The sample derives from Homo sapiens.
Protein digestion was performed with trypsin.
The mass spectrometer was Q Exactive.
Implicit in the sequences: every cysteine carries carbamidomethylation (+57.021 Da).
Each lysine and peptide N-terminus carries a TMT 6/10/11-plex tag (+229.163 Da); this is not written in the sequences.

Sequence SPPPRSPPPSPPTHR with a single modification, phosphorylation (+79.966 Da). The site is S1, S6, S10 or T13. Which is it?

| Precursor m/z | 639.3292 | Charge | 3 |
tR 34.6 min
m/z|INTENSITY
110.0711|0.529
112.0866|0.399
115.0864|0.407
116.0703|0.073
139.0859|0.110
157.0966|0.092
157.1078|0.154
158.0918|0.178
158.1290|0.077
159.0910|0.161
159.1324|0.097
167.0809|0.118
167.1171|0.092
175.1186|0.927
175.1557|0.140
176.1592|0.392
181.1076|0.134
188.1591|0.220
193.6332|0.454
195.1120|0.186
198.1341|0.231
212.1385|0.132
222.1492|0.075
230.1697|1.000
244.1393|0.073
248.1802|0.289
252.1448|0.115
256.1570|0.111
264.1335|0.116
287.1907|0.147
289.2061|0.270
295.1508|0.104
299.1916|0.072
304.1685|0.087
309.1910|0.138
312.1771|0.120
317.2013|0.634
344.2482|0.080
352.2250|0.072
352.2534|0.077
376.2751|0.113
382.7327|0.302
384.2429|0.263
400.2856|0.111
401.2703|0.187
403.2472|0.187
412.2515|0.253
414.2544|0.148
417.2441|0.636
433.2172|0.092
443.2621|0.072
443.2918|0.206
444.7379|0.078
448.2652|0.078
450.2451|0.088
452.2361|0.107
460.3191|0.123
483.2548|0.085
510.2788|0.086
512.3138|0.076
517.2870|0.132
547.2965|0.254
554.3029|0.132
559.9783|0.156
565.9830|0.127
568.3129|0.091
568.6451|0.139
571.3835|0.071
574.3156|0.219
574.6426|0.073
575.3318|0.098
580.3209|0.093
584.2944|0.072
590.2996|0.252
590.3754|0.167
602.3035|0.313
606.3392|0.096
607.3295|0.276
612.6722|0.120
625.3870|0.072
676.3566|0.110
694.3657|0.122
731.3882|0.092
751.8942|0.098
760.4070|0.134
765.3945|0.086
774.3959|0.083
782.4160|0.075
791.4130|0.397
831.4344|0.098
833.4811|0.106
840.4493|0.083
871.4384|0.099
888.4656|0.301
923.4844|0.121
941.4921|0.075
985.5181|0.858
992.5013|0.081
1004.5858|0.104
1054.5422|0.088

Looking at y7 at 791.4130, y8 at 888.4656 and y9 at 985.5181, the match is with S6, not with S10. S6 fits b1 at 317.2013, b5^2+ at 382.7327 and b2 at 414.2544; the alternative, S1, fails to. The observation of y7 at 791.4130, y8 at 888.4656 and y9 at 985.5181 is consistent with S6 and inconsistent with T13. The position is S6, as in SPPPRS(+79.97)PPPSPPTHR.

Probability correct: 0.99
Peak identities: [(175.1186, "y1"), (312.1771, "y2"), (510.2788, "y4"), (607.3295, "y5"), (304.1685, "y5^2+"), (694.3657, "y6"), (791.4130, "y7"), (888.4656, "y8"), (444.7379, "y8^2+"), (985.5181, "y9"), (317.2013, "b1"), (414.2544, "b2"), (382.7327, "b5^2+"), (871.4384, "b14^2+"), (157.1078, "y1-H2O"), (158.0918, "y1-NH3"), (295.1508, "y2-NH3"), (590.2996, "y5-NH3"), (676.3566, "y6-H2O"), (1054.5422, "y10-H3PO4"), (833.4811, "b6-H3PO4"), (417.2441, "b6-H3PO4^2+"), (606.3392, "b10-H3PO4^2+"), (289.2061, "a1"), (433.2172, "int(PPTH)"), (448.2652, "int(PPPR)"), (110.0711, "imm(H)"), (112.0866, "imm(R-NH3)"), (230.1697, "cleaved tag")]